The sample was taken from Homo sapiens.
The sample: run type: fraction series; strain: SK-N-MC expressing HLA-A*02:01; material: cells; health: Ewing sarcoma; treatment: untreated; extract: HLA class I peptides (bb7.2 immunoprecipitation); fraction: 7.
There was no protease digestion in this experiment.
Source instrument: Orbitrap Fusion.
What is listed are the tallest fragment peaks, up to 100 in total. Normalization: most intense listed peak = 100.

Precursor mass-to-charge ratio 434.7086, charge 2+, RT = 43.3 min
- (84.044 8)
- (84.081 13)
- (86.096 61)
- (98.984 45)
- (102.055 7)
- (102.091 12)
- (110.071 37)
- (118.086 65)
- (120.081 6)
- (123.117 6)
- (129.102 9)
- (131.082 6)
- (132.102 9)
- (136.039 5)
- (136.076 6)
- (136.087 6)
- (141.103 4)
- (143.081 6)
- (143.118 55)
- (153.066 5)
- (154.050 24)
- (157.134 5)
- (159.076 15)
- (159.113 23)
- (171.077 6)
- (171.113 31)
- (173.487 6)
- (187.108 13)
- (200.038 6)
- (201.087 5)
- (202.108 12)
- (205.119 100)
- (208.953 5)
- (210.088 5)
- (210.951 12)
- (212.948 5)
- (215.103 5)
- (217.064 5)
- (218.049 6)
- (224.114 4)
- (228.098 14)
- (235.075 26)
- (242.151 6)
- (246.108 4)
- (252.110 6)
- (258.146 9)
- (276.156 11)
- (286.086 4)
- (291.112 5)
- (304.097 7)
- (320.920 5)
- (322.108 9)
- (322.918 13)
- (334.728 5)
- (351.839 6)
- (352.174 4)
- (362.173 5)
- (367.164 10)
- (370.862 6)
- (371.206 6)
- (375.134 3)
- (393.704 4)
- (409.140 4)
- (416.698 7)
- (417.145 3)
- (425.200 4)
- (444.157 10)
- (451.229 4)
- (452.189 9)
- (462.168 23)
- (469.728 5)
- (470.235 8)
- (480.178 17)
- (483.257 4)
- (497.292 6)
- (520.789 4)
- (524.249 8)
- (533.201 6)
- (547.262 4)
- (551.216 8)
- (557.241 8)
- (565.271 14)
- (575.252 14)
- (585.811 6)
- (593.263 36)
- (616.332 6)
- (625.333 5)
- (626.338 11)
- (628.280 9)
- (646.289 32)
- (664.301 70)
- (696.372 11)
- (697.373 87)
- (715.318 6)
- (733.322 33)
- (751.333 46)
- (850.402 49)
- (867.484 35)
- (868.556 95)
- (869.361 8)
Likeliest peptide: SM[Oxidation]SSAIASV (firm, 99%)
Molecular formula: C34H61N9O15S; Calculated mass: 867.4008 Da; Error: +2.1 ppm; Explained intensity: 40%; Cleavages seen: 7 of 8; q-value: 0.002; Measured neutral mass: 867.403 Da; Order not shown by the fragments: S1-M2
Fragment assignments: 205.119: y2 | 664.301: b7 | 118.086: y1 | 86.096: imm. L/I | 751.333: b8 | 593.263: b6 | 733.322: b8-H2O | 646.289: b7-H2O | 235.075: b2 | 462.168: b5-H2O | 480.178: b5 | 575.252: b6-H2O | 228.098: internal-SSA-H2O | 187.108: y2-H2O | 276.156: y3 | 258.146: y3-H2O | 322.108: b3 | 304.097: b3-H2O | 171.077: b2-CH4SO | 616.332: y7-H2O | 217.064: b2-H2O | 246.108: internal-SSA | 409.140: b4